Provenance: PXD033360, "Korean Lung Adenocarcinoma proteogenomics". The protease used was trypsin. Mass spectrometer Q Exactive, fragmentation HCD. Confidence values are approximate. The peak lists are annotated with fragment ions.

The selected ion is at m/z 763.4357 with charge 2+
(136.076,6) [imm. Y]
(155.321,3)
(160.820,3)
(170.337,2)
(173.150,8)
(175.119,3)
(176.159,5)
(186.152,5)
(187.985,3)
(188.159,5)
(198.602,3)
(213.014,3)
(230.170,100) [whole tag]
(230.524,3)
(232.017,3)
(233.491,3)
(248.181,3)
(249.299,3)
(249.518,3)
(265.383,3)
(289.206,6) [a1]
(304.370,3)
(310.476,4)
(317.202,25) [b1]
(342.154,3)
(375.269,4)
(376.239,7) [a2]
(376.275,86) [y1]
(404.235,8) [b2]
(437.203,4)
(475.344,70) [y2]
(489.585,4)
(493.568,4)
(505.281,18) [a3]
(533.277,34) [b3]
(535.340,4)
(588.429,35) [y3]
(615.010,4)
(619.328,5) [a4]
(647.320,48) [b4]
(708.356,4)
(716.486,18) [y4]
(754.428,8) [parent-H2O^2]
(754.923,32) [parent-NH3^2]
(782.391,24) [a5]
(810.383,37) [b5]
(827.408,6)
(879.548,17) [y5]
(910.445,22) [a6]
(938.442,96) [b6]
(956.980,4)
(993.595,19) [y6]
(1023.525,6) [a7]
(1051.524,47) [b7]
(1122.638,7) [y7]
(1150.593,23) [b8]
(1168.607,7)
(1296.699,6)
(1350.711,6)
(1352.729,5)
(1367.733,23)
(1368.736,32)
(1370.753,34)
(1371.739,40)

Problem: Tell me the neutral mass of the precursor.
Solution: First m/z − 1.00728, then × 2: 1524.857 Da.

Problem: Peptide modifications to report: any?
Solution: Yes, it is modified: a TMT 6/10/11-plex tag on the N-terminus and a TMT 6/10/11-plex tag on K9.

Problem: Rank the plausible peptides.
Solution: [TMT6plex]-SSENYQIVK[TMT6plex]
Match confidence: 99%

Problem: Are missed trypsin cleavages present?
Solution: Missed sites: 0.

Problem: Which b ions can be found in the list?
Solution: b1, b2, b3, b4, b5, b6, b7 and b8.

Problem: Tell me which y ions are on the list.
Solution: y1, y2, y3, y4, y5, y6 and y7.

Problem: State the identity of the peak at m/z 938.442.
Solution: The peak at m/z 938.442 is the ion b6, which here means the first 6 residues (SSENYQ), charge 1+.